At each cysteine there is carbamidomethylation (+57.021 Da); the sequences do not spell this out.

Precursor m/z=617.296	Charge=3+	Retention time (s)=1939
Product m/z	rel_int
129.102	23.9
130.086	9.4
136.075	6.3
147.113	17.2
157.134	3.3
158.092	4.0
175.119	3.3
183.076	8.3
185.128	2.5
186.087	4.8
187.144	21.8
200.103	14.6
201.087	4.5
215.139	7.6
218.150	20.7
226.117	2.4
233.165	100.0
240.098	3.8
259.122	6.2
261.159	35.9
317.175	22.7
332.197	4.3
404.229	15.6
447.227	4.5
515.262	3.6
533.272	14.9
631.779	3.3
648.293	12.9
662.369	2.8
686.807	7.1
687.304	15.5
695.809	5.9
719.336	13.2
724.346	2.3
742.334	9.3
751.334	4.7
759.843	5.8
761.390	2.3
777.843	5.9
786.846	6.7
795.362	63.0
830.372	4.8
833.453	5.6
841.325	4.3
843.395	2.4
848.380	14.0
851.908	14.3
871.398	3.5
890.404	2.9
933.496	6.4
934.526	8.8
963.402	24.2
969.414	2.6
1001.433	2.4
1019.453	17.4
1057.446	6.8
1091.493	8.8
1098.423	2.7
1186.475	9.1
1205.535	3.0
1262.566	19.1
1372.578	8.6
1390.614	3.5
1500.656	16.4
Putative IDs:
#1 FLAQQGNKDEADEWAK [near certain, 99%]
Modifications: none; Formula: C81H120N22O28; Explained intensity: 74%; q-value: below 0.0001; Protein match: Trehalase (SMACR_00220, A0A8S9A3Y8); Position in protein: 389-404; Observed mass: 1848.866 Da
What each peak is: y1-H2O (129.102), y1-NH3 (130.086), y1 (147.113), internal LA-CO (157.134), internal QG-CO (158.092), internal EA-H2O (183.076), internal LA (185.128), internal QG (186.087), internal AQ (200.103), internal EA (201.087), y2 (218.150), a2 (233.165), b2 (261.159), b3 (332.197), y3 (404.229), y4-H2O (515.262), y4 (533.272), y11(2+) (631.779), y5 (648.293), y12-H2O(2+) (686.807), y12-NH3(2+) (687.304), y12(2+) (695.809), y6 (719.336), y13-NH3(2+) (751.334), y13(2+) (759.843), y14-NH3(2+) (786.846), y14(2+) (795.362), y7-H2O (830.372), y7 (848.380), y15(2+) (851.908), y8 (963.402), y9 (1091.493), y10 (1205.535), y11 (1262.566), y12 (1390.614), y13-H2O (1500.656)

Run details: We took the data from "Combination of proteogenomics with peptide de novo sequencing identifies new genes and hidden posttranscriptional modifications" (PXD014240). Organism of origin: Sordaria macrospora. Sample conditions: strain: R19027 (wild type); genotype: wild type; genome: PRJNA391581; material: mycelium; time: 7 days; medium: BMM liquid medium; method: trypsin digestion, pH 8. Proteins were subjected to digestion with trypsin.